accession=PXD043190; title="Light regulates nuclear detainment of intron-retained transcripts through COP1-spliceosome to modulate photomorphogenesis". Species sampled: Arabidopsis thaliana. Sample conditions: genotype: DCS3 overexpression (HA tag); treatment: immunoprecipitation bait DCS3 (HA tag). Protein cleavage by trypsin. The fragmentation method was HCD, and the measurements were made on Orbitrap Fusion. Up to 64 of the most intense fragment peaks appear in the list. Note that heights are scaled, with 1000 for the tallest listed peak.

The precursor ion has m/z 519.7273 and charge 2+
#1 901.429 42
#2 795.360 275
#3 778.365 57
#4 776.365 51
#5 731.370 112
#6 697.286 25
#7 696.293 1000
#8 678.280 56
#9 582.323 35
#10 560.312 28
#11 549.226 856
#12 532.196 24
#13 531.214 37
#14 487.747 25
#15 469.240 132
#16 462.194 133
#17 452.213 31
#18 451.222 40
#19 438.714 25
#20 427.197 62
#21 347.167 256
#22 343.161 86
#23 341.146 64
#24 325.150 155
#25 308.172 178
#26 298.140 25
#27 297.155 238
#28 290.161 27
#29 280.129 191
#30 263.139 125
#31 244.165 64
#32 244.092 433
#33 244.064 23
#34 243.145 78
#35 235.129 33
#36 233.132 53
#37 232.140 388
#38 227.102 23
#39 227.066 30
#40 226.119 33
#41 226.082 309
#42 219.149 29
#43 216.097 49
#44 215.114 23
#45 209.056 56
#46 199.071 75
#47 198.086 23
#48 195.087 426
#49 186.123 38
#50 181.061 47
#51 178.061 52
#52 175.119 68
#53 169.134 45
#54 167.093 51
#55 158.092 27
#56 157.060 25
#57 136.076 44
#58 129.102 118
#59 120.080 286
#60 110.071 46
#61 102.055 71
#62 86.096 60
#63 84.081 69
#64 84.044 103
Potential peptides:
  ENVFSDDGR [0.99]
Calculated mass: 1037.4414 Da; Explained intensity: 61%; Bonds covered: 7 of 8; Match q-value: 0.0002; Measured neutral mass: 1037.440 Da
Fragment ions:
696.293 y6+
549.226 y5+
244.092 b2+
232.140 y2+
226.082 b2-H2O+
120.080 imm(F)
795.360 y7+
347.167 y3+
325.150 b3-H2O+
462.194 y4+
84.044 imm(E-H2O)
343.161 b3+
102.055 a1+
175.119 y1+
678.280 y6-H2O+
216.097 a2+
531.214 y5-H2O+
227.066 b2-NH3+
158.092 y1-NH3+
532.196 y5-NH3+
215.114 y2-NH3+